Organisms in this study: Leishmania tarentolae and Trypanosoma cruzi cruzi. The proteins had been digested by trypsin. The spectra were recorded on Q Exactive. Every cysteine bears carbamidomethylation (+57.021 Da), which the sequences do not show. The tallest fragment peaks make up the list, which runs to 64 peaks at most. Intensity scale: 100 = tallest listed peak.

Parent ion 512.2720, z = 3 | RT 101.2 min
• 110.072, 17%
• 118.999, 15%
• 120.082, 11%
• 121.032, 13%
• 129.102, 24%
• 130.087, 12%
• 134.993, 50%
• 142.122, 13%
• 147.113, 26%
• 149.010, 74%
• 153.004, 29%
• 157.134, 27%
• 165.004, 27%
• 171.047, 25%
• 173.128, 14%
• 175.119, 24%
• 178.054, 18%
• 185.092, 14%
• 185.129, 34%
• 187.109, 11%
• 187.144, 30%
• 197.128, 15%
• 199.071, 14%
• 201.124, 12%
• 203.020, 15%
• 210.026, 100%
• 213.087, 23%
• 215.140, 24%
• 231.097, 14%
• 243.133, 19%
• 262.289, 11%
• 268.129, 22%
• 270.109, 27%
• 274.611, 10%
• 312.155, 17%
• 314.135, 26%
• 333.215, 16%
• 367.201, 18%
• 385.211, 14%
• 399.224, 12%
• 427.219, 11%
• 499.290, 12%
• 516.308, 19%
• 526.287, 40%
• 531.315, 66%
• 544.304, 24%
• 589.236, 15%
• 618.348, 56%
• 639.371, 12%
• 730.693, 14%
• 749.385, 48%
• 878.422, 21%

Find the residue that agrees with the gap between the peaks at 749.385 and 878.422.
The gap amounts to 129.037; the matching residue is glutamate (E) at residue mass 129.043.

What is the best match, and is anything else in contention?
LTETVLEMSPTSVK, 0.99

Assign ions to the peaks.
129.102 [y1-H2O] | 130.087 [y1-NH3] | 147.113 [y1] | 187.144 [a2] | 197.128 [b2-H2O] | 215.140 [b2] | 333.215 [y3] | 385.211 [internal-PTSV] | 427.219 [b4-H2O] | 516.308 [a5] | 526.287 [b5-H2O] | 531.315 [y5] | 544.304 [b5] | 618.348 [y6] | 639.371 [b6-H2O] | 749.385 [y7] | 878.422 [y8]

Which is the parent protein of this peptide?
Uncharacterized protein (LtaPh_3032500, A0A640KPI4, Leishmania tarentolae), residues 485 to 498.